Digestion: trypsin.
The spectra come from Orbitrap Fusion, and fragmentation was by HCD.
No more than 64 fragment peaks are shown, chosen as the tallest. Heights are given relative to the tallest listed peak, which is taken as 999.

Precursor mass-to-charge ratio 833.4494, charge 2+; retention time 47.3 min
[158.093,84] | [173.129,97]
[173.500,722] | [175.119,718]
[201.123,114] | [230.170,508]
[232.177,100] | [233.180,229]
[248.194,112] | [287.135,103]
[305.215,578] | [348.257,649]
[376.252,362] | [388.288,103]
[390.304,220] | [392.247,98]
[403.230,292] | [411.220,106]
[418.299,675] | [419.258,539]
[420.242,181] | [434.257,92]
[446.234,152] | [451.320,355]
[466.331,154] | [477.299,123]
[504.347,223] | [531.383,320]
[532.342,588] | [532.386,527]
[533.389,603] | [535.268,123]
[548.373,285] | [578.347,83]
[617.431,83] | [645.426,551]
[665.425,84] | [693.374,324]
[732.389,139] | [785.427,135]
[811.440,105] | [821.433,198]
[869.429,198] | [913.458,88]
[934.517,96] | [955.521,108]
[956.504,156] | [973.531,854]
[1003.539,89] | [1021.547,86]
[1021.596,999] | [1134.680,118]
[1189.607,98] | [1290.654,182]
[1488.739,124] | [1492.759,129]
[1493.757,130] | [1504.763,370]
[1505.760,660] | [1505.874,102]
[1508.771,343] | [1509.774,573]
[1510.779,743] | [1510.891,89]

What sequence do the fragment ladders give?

Precursor at m/z 833.4494 and 2+, hence neutral mass 1664.884 Da.

From the C-terminus, the y series, with water plus one proton (19.018) as its origin:
y1 175.119: +156.101 = R
y3 403.230: +228.111 = possibly D + L/I, or E + V, or M + P
y(n) 732.389: +329.159 = residues left unassigned
y(n) 973.531: +241.142 = possibly L/I + Q
y(n) 1189.607: +216.076 = possibly D + T, or E + S
y(n) 1290.654: +101.047 = T
Interval from the last y ion to the full peptide (MH+): 375.24 = A with the terminal +304.21

We read the b series from the N-terminus, starting from a proton (1.007):
b1 376.252: +375.245 = A with the terminal +304.21
b2 477.299: +101.047 = T
b3 578.347: +101.048 = T
b4 693.374: +115.027 = D
b5 821.433: +128.059 = Q
b6 934.517: +113.084 = L/I
b7 1021.547: +87.030 = S

b 1021.547 plus y 403.230 differs from the neutral mass plus two protons by 242.12 = possibly E + L/I

That gives (tmtpro)-ATTDQLS[242.12][228.111]R; these steps do not settle the rest. Any L could be I.

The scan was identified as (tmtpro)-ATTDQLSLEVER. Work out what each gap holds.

LE weighs 242.127, for the gap of 242.12.
VE weighs 228.111, for the gap of 228.111.
Total: 1664.891 Da calculated, 1664.884 Da from the precursor.

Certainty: high, 99%
Peak annotations: 158.09 [y1-NH3], 175.12 [y1], 287.14 [y2-NH3], 305.22 [tag ion], 348.26 [a1], 376.25 [b1], 403.23 [y3], 477.30 [b2], 578.35 [b3], 693.37 [b4], 732.39 [y6], 821.43 [b5], 934.52 [b6], 955.52 [y8-H2O], 956.50 [y8-NH3], 973.53 [y8], 1003.54 [b7-H2O], 1021.55 [b7], 1189.61 [y10], 1290.65 [y11]